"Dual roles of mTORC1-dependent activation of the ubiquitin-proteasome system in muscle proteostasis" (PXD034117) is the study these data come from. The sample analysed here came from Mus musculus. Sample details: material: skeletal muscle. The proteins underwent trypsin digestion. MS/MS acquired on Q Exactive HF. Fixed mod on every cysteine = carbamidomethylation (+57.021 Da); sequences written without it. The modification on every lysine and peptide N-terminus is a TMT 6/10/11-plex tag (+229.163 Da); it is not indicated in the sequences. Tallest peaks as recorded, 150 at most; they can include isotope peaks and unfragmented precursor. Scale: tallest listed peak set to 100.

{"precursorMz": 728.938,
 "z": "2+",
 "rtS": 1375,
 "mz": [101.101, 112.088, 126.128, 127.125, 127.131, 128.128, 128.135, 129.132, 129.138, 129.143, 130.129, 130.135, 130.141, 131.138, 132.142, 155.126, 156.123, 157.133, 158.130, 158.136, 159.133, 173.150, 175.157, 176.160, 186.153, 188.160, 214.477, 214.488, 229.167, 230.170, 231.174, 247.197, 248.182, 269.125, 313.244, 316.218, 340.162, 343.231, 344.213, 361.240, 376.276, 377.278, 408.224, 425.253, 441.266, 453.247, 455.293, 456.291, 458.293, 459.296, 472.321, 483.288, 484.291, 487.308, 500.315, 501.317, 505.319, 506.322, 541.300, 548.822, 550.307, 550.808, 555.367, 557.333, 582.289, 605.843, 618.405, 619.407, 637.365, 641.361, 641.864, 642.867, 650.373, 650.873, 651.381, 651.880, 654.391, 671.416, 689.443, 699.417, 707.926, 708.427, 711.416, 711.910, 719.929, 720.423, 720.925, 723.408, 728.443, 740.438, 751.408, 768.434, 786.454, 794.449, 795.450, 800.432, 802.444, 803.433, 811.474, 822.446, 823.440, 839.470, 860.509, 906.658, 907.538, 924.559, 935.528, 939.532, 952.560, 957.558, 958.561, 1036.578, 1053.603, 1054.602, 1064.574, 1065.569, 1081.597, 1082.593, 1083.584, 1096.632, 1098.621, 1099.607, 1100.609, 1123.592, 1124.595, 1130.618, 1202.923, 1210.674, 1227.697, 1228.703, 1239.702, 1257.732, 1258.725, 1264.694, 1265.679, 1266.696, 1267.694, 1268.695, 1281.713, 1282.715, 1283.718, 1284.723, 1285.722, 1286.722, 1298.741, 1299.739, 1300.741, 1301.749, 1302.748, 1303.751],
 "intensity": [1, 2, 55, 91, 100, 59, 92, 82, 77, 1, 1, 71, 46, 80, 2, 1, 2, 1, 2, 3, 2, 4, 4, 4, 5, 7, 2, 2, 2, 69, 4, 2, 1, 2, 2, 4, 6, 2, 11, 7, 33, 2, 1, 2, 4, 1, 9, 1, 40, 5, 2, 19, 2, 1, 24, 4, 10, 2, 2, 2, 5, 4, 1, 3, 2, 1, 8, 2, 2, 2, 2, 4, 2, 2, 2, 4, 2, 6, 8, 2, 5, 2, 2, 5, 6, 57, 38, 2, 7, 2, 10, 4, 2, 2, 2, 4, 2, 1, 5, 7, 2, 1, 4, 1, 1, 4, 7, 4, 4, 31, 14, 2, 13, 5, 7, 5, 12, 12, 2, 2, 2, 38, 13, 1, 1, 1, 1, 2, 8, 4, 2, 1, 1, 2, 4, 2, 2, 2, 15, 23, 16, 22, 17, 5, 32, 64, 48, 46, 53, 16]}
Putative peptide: NRPGNALEK
Confidence: 0.99
Other contenders: n/a
Modified residues: only the fixed ones
Chemical formula: C57[13C]8H111N17[15N]2O18
Theoretical neutral mass: 1455.8564 Da
Backbone bonds with an ion: 8 of 8
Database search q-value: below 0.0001
From protein: Cytochrome b-c1 complex subunit 1, mitochondrial (Uqcrc1, Q9CZ13)
Residues: 103-111
Protein's organism: Mus musculus
Order not shown by the fragments: none
Interpreted peaks: 112.09 (imm(R-NH3)); 126.13 (reporter); 127.13 (reporter); 127.13 (reporter); 128.13 (reporter); 128.14 (reporter); 129.13 (reporter); 129.14 (reporter); 129.14 (reporter); 130.13 (reporter); 130.14 (reporter); 130.14 (reporter); 131.14 (reporter); 132.14 (reporter isotope); 230.17 (intact tag); 231.17 (intact tag isotope); 269.13 (PGN internal); 316.22 (a(1)); 340.16 (PGNA internal); 344.21 (b(1)); 376.28 (y(1)); 377.28 (y(1) isotope); 453.25 (PGNAL internal); 472.32 (a(2)); 483.29 (b(2)-NH3); 484.29 (b(2)-NH3 isotope); 487.31 (y(2)-H2O); 500.32 (b(2)); 501.32 (b(2) isotope); 505.32 (y(2)); 506.32 (y(2) isotope); 541.30 (b(8)++); 548.82 (y(8)-NH3++); 557.33 (y(8)++); 582.29 (PGNALE internal); 618.41 (y(3)); 619.41 (y(3) isotope); 637.37 (b(4)-NH3); 654.39 (b(4)); 689.44 (y(4)); 719.93 (precursor-H2O++); 720.42 (precursor-NH3++); 720.93 (precursor-NH3++ isotope); 740.44 (a(5)); 751.41 (b(5)-NH3); 768.43 (b(5)); 786.45 (y(5)-NH3); 811.47 (a(6)); 822.45 (b(6)-NH3); 839.47 (b(6)); 860.51 (y(6)); 924.56 (a(7)); 935.53 (b(7)-NH3); 952.56 (b(7)); 957.56 (y(7)); 958.56 (y(7) isotope); 1053.60 (a(8)); 1054.60 (a(8) isotope); 1064.57 (b(8)-NH3); 1065.57 (b(8)-NH3 isotope); 1081.60 (b(8)); 1082.59 (b(8) isotope); 1096.63 (y(8)-NH3)